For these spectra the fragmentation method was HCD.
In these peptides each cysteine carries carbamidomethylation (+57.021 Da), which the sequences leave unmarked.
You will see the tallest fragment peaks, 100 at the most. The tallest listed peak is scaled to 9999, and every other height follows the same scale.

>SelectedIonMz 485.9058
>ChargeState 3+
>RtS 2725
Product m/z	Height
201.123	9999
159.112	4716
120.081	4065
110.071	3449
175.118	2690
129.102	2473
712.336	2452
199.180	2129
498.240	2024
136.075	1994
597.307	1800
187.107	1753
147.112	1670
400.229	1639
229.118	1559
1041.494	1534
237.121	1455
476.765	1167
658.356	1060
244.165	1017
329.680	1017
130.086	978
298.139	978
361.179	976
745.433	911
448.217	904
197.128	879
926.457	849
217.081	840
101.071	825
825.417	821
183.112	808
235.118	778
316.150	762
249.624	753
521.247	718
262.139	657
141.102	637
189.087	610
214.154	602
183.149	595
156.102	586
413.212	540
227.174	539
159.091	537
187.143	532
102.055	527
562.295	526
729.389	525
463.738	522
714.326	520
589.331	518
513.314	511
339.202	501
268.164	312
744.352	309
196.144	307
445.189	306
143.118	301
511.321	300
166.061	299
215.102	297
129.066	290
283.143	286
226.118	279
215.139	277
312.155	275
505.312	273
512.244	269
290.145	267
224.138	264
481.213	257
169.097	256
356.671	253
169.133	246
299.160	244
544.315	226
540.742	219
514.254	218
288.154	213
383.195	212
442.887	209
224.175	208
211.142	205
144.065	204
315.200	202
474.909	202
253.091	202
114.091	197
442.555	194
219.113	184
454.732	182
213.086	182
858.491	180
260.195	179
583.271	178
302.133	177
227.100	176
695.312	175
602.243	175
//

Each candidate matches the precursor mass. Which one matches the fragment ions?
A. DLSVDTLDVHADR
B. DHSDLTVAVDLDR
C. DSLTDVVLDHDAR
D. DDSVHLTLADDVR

Choice A, DLSVDTLDVHADR. Series b and y, matched ions: 17 for A, 3 for B, 7 for C and 1 for D.

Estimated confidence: near certain
Assignments:
110.071	Imm-H
159.112	internal SV-CO
169.097	internal SV-H2O
175.118	y1
187.107	internal SV
187.143	internal TL-CO
189.087	internal DT-CO
197.128	internal TL-H2O
201.123	a2
215.102	internal VD
215.139	internal TL
217.081	internal DT
229.118	b2
249.624	y4 2+
288.154	a3
290.145	y2
298.139	b3-H2O
299.160	y5 2+
302.133	internal SVD
316.150	b3
356.671	y6 2+
361.179	y3
413.212	y7 2+
445.189	internal DTLD
454.732	y8-H2O 2+
463.738	y8 2+
481.213	y4-NH3
498.240	y4
521.247	y9 2+
597.307	y5
695.312	y6-NH3
712.336	y6
825.417	y7
926.457	y8
1041.494	y9